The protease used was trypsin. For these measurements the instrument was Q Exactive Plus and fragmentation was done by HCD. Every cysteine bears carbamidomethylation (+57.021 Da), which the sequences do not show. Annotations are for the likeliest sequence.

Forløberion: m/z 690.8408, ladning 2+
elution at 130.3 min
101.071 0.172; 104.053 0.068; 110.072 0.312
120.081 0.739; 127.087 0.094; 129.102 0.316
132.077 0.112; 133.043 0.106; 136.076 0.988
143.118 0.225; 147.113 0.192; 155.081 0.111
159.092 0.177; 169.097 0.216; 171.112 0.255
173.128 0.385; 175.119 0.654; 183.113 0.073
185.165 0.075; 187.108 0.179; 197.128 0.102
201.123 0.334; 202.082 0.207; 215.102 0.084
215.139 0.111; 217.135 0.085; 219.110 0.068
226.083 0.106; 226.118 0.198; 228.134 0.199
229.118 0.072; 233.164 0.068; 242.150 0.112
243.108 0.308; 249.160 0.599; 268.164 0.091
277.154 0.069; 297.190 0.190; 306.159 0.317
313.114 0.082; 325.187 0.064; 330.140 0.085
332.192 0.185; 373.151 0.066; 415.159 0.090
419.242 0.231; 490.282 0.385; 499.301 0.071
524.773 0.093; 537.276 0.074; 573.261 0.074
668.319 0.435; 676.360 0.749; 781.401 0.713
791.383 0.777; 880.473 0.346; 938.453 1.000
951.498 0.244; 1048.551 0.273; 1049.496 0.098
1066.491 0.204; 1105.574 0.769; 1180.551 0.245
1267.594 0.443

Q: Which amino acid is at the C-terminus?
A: R = arginine.

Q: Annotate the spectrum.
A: 175.119 [y1 +R] | 306.159 [y2 +M] | 419.242 [y3 +L] | 490.282 [y4 +A] | 676.360 [y5 +W] | 791.383 [y6 +D] | 938.453 [y7 +F] | 1180.551 [y9 +NQ] | 1267.594 [y10 +S] | 201.123 [b2 +IS] | 1049.496 [y8-NH3] | 183.113 [b2-H2O] | 573.261 [b5-NH3] | 173.128 [a2] | 202.082 [int. SN] | 243.108 [int. NQ] | 330.140 [int. SNQ] | 373.151 [int. DWA] | 101.071 [imm Q] | 104.053 [imm M] | 120.081 [imm F] | 159.092 [imm W]

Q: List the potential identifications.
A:
1. ISNQFDWALMR 99%
Looks chimeric with: YLGPAVLMQAYR, charge 2, m/z 691.37; its peaks: 277.154 [b2] | 537.276 [y4] | 668.319 [y5] | 781.401 [y6] | 880.473 [y7] | 1105.574 [y10]